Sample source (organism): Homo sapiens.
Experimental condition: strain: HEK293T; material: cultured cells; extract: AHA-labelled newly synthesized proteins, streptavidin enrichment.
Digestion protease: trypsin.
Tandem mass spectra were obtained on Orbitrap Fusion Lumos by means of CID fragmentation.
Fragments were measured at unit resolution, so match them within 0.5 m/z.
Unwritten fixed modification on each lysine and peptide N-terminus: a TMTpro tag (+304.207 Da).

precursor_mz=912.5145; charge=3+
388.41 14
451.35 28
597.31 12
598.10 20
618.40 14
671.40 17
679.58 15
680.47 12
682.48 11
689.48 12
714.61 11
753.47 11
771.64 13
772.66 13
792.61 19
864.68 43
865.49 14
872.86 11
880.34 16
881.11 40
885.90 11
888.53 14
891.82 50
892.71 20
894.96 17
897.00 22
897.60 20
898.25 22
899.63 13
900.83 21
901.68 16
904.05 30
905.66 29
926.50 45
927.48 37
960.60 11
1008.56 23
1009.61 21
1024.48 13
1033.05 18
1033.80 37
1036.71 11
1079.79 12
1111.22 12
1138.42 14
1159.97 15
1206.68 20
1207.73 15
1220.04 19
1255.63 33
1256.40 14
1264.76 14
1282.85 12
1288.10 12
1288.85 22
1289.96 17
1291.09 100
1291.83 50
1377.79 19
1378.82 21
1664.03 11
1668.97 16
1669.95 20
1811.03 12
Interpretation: IFNITDNAAIKPGTPLYAAH 99%
Precursor mass error: -3.2 ppm | Bonds covered: 11 of 19 | Taxon: Homo sapiens | Cleavage: one end was not made by the enzyme | Residues the ladder does not order: F2-I4, T5-D6, N7-A9, P12-T14, P15-L16
Peak labels: y6 671.40 | b10(2+) 689.48 | b4 792.61 | y14(2+) 864.68 | b11(2+) 905.66 | y9 926.50 | b6 1008.56 | b14(2+) 1033.05 | b16(2+) 1138.42 | y19(2+) 1159.97 | b17(2+) 1220.04 | b18(2+) 1255.63 | b9 1264.76 | b19(2+) 1291.09 | b10 1377.79